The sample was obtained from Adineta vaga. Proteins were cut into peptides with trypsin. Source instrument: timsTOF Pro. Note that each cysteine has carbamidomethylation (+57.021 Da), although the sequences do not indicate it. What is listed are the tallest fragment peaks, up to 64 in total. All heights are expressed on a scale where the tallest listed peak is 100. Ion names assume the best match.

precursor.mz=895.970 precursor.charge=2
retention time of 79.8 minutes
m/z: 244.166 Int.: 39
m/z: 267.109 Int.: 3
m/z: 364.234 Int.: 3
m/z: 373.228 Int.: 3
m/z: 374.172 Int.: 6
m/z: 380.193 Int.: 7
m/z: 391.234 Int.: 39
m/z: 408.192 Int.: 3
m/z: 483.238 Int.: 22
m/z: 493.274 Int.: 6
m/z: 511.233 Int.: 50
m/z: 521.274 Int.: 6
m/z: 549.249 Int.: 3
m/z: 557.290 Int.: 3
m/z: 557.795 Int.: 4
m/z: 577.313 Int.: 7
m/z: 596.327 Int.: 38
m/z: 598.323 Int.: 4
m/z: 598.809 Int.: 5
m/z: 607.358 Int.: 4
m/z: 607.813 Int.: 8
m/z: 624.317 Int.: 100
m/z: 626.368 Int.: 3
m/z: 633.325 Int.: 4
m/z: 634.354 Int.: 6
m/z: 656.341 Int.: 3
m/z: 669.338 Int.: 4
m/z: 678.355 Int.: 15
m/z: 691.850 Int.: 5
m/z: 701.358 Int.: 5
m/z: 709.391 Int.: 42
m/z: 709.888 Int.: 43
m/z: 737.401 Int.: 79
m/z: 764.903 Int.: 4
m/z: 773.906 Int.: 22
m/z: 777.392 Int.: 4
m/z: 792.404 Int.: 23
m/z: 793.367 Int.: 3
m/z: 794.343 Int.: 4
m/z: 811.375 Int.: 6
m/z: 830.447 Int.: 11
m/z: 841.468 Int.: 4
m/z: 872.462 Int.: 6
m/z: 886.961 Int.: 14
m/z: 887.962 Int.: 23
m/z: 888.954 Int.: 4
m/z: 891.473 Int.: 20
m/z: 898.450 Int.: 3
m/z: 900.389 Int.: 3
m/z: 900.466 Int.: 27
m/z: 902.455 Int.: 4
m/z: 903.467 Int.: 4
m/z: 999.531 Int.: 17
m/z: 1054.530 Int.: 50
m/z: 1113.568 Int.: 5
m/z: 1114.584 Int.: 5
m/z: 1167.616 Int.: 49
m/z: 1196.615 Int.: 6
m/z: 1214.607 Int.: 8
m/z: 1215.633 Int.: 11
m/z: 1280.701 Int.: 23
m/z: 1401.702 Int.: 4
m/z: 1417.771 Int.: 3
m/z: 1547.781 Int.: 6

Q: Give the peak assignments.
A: y2 244.166 | internal-EH 267.109 | internal-HLI 364.234 | b3 374.172 | internal-LEH 380.193 | y3 391.234 | a4 483.238 | internal-LEHL 493.274 | b4 511.233 | internal-NTWF 549.249 | b9^2+ 557.290 | b9^2+ M+1 557.795 | y4 577.313 | b10-18^2+ 598.809 | b10^2+ 607.813 | b5 624.317 | y5 678.355 | b11-18^2+ 691.850 | y11^2+ 709.391 | y11^2+ M+1 709.888 | b6 737.401 | y12-18^2+ 764.903 | y12^2+ 773.906 | y6 792.404 | y13^2+ 830.447 | precursor-18^2+ 886.961 | y7 891.473 | b7 900.466 | b8 999.531 | y8 1054.530 | b9 1113.568 | y9 1167.616 | b10-18 1196.615 | y10 1280.701 | y11 1417.771 | b12 1547.781

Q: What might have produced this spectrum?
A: {"MLEHLIYVNTWFPK": "secure, 99%"}

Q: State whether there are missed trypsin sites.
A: Zero.